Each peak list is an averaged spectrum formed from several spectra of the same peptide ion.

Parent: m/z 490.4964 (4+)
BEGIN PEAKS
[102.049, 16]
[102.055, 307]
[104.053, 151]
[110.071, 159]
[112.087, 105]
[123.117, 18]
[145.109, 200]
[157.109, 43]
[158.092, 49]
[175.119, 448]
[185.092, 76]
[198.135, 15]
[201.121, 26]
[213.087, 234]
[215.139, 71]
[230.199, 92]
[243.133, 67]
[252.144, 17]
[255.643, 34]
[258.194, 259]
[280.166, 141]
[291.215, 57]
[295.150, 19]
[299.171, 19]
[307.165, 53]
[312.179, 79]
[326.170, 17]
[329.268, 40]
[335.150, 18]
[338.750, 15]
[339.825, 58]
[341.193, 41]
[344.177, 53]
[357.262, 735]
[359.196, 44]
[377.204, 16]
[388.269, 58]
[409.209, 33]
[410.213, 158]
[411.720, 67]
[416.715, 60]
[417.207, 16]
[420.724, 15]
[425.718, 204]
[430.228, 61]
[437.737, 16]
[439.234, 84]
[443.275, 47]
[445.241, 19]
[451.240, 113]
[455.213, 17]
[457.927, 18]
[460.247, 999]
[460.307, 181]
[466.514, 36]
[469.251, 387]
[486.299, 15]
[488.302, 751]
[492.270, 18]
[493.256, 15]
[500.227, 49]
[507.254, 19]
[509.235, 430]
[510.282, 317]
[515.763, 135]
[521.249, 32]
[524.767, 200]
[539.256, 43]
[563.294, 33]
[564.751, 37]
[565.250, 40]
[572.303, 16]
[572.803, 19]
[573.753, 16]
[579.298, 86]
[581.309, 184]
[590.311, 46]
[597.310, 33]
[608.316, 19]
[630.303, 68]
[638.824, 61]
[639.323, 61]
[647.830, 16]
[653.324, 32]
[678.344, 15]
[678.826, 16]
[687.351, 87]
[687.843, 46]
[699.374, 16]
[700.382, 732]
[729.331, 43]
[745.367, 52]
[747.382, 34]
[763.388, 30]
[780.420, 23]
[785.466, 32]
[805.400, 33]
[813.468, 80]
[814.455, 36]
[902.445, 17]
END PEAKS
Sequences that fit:
1) [iTRAQ4plex]-IVMPDLEPSRS[Phospho]PTHR (confidence 65%)
2) [iTRAQ4plex]-IVMPDLEPS[Phospho]RSPTHR (confidence 35%)
Annotation (best match): 175.119 = y1, 312.179 = y2, 510.282 = y4, 255.643 = y4 2+, 509.235 = y8 2+, 339.825 = y8 3+, 573.753 = y9 2+, 630.303 = y10 2+, 258.194 = b1, 357.262 = b2, 488.302 = b3, 700.382 = b5, 813.468 = b6, 157.109 = y1-H2O, 158.092 = y1-NH3, 295.150 = y2-NH3, 492.270 = y4-H2O, 493.256 = y4-NH3, 579.298 = y5-H3PO4, 411.720 = y7-H3PO4 2+, 460.247 = y8-H3PO4 2+, 500.227 = y8-H2O 2+, 524.767 = y9-H3PO4 2+, 564.751 = y9-H2O 2+, 581.309 = y10-H3PO4 2+, 638.824 = y11-H3PO4 2+, 687.351 = y12-H3PO4 2+, 230.199 = a1, 329.268 = a2, 460.307 = a3, 785.466 = a6, 185.092 = internal-PS, 213.087 = internal-PD, 215.139 = internal-LE-CO, 243.133 = internal-LE, 326.170 = internal-PDL, 341.193 = internal-PSR, 455.213 = internal-PDLE, 102.055 = imm E, 104.053 = imm M, 110.071 = imm H, 112.087 = imm R-NH3, 145.109 = intact tag, 565.250 = y9-H2O 2+ isotope, 639.323 = y11-H3PO4 2+ isotope, 687.843 = y12-H3PO4 2+ isotope

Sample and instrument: The sample was taken from Mus musculus. MS2 fragmentation method: HCD.